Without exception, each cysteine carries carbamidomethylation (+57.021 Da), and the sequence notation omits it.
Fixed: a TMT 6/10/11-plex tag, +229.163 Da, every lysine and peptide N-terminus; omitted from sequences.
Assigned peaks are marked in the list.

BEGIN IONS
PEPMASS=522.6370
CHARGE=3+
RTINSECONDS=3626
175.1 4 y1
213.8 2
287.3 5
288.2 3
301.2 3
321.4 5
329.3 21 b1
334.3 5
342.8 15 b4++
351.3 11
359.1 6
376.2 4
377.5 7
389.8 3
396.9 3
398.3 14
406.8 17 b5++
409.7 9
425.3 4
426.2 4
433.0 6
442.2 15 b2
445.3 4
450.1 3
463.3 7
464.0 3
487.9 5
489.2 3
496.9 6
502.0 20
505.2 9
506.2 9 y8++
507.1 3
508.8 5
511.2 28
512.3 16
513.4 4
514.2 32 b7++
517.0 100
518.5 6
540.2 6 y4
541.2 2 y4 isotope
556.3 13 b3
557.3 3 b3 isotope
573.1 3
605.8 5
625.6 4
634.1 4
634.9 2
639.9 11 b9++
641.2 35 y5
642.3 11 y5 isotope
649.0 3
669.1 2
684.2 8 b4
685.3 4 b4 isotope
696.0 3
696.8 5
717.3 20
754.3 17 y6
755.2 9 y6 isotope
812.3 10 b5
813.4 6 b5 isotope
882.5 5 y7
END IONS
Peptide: VLNQQLTN(+0.98)HIR, probability 90%
PTMs: deamidation on N8 | Elemental formula: C65[13C]4H117N20[15N]O20 | Theoretical neutral mass: 1564.8888 Da | Precursor error: +0.2 ppm | Share of listed intensity explained: 41% | Bond coverage: 9 of 10 | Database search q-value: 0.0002 | Observed mass: 1564.889 Da | Order not fixed by the main ion series: N8-H9

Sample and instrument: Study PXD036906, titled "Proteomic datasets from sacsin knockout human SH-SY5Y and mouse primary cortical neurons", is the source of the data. Sample from Mus musculus. Protease: trypsin. Method used for fragmentation: CID. Fragments were measured at unit resolution, so match them within 0.5 m/z.